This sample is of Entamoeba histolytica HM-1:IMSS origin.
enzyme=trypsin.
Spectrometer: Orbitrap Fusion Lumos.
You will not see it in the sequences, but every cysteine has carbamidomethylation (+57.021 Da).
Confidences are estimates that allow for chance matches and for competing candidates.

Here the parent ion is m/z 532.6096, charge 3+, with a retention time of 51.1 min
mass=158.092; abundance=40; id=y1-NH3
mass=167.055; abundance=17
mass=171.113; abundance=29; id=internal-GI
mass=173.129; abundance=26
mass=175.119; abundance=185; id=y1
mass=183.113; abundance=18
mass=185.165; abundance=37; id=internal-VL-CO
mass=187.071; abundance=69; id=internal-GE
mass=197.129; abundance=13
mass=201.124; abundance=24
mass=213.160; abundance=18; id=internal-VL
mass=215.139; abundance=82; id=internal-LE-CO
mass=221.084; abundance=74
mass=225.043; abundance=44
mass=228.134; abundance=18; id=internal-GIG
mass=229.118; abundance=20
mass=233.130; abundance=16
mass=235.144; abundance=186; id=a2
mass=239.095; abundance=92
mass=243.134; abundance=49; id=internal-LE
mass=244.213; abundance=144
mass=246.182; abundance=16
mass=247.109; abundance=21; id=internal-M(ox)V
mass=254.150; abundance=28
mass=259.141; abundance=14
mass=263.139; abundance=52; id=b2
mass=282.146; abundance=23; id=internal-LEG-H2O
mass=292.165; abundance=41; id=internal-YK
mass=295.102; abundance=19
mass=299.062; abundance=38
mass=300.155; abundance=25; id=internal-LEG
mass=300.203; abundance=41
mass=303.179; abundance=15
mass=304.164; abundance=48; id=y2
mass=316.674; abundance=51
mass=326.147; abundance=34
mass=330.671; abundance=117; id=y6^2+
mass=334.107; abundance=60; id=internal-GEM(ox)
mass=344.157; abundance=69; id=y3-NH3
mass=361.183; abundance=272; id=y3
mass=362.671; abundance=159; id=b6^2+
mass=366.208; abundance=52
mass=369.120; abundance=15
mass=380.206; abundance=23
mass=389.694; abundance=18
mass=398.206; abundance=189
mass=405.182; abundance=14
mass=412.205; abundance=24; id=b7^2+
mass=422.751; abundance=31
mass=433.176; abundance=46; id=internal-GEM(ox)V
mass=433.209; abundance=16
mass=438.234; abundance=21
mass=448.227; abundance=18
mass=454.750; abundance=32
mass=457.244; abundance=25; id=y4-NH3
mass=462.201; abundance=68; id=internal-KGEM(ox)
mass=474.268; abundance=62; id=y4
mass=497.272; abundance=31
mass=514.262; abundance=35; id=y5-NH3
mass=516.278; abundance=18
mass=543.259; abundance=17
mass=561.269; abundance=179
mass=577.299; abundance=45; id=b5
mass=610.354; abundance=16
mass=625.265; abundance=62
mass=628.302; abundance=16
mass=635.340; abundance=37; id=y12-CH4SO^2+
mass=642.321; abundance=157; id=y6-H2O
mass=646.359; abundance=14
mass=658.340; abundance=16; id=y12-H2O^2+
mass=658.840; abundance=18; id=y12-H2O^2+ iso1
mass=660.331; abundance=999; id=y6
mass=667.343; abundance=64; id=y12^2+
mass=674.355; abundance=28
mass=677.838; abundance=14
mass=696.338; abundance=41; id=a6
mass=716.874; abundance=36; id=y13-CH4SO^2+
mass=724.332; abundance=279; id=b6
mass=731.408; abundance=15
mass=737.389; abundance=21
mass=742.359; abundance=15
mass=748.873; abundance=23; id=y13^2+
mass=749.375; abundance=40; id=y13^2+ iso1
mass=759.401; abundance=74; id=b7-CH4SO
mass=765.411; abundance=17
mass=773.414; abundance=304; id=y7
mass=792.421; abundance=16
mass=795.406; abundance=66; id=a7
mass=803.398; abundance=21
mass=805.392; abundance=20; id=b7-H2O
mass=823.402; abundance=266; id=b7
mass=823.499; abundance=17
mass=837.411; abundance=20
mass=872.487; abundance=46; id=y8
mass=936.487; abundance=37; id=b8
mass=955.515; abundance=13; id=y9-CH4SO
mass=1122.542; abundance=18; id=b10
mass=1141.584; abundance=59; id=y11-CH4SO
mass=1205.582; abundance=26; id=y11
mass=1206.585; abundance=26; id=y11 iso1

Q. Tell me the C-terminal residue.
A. The residue is arginine (R).

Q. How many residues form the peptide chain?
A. The peptide has 14 residues.

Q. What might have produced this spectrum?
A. VYKGEM(ox)VLEGIGER
Est. probability: 99%

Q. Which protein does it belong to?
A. Cleavage and polyadenylation specificity factor subunit, putative (EHI_106110, C4M386), residues 579 to 592.